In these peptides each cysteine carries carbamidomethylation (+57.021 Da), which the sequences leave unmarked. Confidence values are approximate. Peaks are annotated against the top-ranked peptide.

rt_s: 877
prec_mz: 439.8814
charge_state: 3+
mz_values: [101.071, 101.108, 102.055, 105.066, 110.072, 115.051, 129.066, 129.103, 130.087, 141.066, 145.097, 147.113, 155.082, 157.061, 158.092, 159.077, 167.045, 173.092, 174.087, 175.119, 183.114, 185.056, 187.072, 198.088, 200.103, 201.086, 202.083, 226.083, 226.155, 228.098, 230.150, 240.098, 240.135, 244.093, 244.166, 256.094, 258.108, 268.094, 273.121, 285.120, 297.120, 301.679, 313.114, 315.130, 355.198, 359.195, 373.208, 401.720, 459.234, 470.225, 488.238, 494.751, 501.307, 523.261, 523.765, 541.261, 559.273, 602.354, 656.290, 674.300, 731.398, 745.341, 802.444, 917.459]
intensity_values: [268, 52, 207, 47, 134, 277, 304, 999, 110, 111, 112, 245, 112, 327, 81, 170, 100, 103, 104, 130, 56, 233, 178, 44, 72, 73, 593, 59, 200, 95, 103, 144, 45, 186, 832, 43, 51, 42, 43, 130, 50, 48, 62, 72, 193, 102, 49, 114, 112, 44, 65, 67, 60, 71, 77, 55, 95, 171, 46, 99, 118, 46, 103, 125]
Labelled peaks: {"y1 +K": 147.113, "y2 +P": 244.166, "y3 +E": 373.208, "y4 +K": 501.307, "y5 +T": 602.354, "y5^2": 301.679, "y6 +E": 731.398, "y7^2 +A": 401.720, "y8 +D": 917.459, "y8^2": 459.234, "y9^2 +A": 494.751, "y10^2 +G": 523.261, "b2 +SN": 202.083, "b3 +A": 273.121, "y1-H2O": 129.103, "y1-NH3": 130.087, "y2-H2O": 226.155, "y3-H2O": 355.198, "b2-NH3": 185.056, "b3-NH3": 256.094, "b4-NH3": 313.114, "a2": 174.087, "int AGA": 200.103, "int GAD": 244.093, "int ADA": 258.108, "int AGAD": 315.130, "int ETK": 359.195, "int ETKE": 488.238, "imm. K": 101.108, "imm. E": 102.055, "y10^2 M+1": 523.765}
What it could be:
- SNAGADAETKEPK (99%)
Mods: none; Formula: C53H88N16O23; Calculated monoisotopic mass: 1316.6208 Da; Mass error: +1.2 ppm; Matched intensity: 59%; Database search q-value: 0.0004; Source protein: Acrosomal protein KIAA1210 (KIAA1210, Q9ULL0); Species: Homo sapiens; Neutral mass: 1316.622 Da

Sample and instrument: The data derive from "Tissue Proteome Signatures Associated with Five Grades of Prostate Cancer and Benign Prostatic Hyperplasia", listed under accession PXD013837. Sample organism: Homo sapiens. The sample: material: prostate tissue; clinical group: benign prostatic hyperplasia. The digest was prepared with trypsin. Fragmentation by HCD; spectra measured on Q Exactive.